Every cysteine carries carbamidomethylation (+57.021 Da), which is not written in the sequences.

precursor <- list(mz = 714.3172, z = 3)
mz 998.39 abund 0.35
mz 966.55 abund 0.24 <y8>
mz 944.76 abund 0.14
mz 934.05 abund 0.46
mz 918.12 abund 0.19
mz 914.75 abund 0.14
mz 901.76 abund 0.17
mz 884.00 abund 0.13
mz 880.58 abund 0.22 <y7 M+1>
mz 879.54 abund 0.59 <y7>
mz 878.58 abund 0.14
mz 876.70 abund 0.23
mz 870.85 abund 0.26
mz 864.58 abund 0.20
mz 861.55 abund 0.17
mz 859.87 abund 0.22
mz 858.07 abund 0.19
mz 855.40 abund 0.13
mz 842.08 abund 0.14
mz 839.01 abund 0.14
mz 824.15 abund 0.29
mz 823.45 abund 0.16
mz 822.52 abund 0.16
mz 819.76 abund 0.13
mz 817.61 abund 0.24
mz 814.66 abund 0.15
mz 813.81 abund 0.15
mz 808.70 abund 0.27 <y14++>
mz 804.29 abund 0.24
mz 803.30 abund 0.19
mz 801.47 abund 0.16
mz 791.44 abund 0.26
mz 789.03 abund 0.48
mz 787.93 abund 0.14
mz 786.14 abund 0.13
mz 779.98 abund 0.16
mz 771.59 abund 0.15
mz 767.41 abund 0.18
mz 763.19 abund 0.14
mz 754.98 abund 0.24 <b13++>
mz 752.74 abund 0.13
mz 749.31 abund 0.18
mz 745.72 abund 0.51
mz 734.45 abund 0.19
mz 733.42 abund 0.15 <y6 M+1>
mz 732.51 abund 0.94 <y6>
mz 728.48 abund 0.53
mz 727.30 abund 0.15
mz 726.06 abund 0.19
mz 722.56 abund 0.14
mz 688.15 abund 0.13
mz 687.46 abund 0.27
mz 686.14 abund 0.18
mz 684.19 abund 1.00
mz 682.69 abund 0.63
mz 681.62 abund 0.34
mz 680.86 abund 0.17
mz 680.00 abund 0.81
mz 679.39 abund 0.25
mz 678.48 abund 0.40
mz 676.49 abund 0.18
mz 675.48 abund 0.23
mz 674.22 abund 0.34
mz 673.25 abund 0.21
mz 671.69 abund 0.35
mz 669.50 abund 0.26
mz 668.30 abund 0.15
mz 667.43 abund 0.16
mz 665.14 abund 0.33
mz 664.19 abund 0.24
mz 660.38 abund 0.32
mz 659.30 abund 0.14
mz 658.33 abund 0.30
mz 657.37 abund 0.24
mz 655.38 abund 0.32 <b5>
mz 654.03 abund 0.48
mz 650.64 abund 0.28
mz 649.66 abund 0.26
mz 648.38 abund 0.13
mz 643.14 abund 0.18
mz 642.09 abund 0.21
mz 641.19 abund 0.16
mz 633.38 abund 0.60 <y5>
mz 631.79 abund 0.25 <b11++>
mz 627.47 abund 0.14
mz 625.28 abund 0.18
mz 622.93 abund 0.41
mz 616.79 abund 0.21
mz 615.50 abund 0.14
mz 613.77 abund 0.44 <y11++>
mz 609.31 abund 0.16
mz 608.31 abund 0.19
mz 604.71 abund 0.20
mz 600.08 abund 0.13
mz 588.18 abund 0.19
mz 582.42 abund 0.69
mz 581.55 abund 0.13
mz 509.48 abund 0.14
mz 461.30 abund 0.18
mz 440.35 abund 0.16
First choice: KYSFECTDGSSFVDEIEK - near certain
Formula: C93H137N21O35S | Monoisotopic mass: 2139.9307 Da | Precursor mass error: -0.4 ppm | Explained intensity: 16% | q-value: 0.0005 | Measured neutral mass: 2139.930 Da | Residues the ladder does not order: K1-F4, C6-T7, D8-S10, D14-K18

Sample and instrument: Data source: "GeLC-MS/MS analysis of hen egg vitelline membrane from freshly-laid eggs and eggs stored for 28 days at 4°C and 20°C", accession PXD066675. The biological material was derived from Gallus gallus. The study asks how the proteome of the hen egg vitelline membrane changes during 28 days of egg storage at 4 °C and at 20 °C. Membranes from freshly laid eggs and from stored eggs were pooled (six pools of four eggs per condition) and analysed by label-free GeLC-MS/MS in technical triplicate. Experimental condition: strain: Lohmann Tradition laying hens; material: egg vitelline membrane; time: 28 days storage; treatment: storage at 4 °C. Peptides were produced with trypsin as the protease. Recorded on LTQ Orbitrap Velos. MS2 resolution: low (0.5 m/z tolerance).